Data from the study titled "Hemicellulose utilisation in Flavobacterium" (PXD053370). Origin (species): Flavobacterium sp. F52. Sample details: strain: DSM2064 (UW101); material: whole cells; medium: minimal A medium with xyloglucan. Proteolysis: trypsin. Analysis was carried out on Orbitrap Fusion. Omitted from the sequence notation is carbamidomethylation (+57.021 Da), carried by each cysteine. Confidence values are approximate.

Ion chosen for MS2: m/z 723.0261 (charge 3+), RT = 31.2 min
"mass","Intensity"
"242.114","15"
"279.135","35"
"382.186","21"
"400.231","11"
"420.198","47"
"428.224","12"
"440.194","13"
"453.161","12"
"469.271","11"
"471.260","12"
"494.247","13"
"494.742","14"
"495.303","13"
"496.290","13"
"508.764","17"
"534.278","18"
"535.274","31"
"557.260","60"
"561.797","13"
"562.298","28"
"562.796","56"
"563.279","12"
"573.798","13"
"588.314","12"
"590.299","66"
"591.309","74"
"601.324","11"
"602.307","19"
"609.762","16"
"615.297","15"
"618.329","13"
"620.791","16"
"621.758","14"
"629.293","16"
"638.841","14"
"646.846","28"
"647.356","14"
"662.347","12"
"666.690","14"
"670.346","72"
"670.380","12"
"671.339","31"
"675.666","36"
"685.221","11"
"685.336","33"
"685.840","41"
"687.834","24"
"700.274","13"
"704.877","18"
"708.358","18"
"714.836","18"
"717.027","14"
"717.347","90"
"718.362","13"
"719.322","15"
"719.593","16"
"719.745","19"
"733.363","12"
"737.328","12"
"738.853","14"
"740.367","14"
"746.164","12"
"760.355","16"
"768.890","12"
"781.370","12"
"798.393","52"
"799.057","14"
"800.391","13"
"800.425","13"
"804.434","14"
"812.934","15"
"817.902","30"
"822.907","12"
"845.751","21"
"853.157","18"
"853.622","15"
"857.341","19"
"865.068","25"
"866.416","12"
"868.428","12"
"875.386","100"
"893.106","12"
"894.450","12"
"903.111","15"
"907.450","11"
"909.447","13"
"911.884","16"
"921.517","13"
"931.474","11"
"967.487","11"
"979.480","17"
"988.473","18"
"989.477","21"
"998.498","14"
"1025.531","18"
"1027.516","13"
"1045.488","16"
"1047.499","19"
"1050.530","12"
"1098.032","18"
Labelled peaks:
420.20,y(3)+ +MNR
557.26,y(4)+ +H
279.14,y(4)++
670.35,y(5)+ +L
798.39,y(6)+ +Q
1025.53,y(8)+ +NI
561.80,y(9)++ +P
590.30,y(10)++ +G
646.85,y(11)++ +I
768.89,y(13)++ +ED
534.28,b(4)+
760.36,b(6)+ +PE
875.39,b(7)+ +D
988.47,b(8)+ +I
494.74,b(8)++
1045.49,b(9)+ +G
685.34,b(12)++ +PNI
781.37,y(6)-NH3+
894.45,y(7)-NH3+
740.37,b(13)-H2O++
717.03,precursor-H2O+++
717.35,precursor-NH3+++
685.84,b(12)++ isotope
989.48,b(8)+ isotope
Candidate sequences:
1. RTFEPEDIGPNIQLHMNR (0.99)
Calculated monoisotopic mass: 2166.0640 Da
Mass error: -3.5 ppm
Intensity explained: 39%
Neutral mass: 2166.056 Da